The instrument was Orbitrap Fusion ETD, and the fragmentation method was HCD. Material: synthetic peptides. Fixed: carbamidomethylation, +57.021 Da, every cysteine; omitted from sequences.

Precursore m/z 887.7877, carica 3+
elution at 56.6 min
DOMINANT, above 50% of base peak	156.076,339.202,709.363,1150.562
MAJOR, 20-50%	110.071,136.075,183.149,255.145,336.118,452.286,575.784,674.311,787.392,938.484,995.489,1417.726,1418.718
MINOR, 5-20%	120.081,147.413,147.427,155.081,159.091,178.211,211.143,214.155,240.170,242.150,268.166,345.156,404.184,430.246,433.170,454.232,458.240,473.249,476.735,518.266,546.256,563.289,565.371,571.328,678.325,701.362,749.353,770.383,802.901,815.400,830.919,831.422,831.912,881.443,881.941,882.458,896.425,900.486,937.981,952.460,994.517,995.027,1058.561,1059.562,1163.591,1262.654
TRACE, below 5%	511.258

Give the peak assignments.
m/z 156.076: y1
m/z 255.145: y2
m/z 473.249: y4
m/z 701.362: y6
m/z 815.400: y7
m/z 952.460: y8
m/z 476.735: y8(2+)
m/z 1150.562: y10
m/z 575.784: y10(2+)
m/z 1417.726: y13
m/z 709.363: y13(2+)
m/z 830.919: y15(2+)
m/z 881.443: y16(2+)
m/z 937.981: y17(2+)
m/z 994.517: y18(2+)
m/z 336.118: b3
m/z 433.170: b4
m/z 546.256: b5
m/z 674.311: b6
m/z 787.392: b7
m/z 900.486: b8
m/z 1058.561: b10
m/z 770.383: b7-17
m/z 882.458: b8-18
m/z 518.266: a5
m/z 155.081: PG internal
m/z 183.149: PI-28 internal
m/z 211.143: PI internal
m/z 214.155: IQ-28 internal
m/z 242.150: IQ internal
m/z 268.166: PGI internal
m/z 339.202: PIQ internal
m/z 345.156: TGW internal
m/z 452.286: PIQI internal
m/z 454.232: DPIQ internal
m/z 458.240: LTGW internal
m/z 563.289: PTHNI internal
m/z 565.371: PIQIL internal
m/z 678.325: PTHNID internal
m/z 110.071: H immonium
m/z 120.081: F immonium
m/z 136.075: Y immonium
m/z 159.091: W immonium
m/z 831.422: y15(2+) iso1
m/z 831.912: y15(2+) iso2
m/z 881.941: y16(2+) iso1
m/z 1059.562: b10 iso1
m/z 1418.718: y13 iso1

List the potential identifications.
YGDPIQILTGWPGIPTHNIDAFVH (prob. 0.99)

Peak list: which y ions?
y1, y2, y4, y6, y7, y8, y10, y13, y15, y16, y17 and y18.

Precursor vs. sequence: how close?
theoretical_mz=887.7869; error=+1.0 ppm.

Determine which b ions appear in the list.
b3, b4, b5, b6, b7, b8 and b10.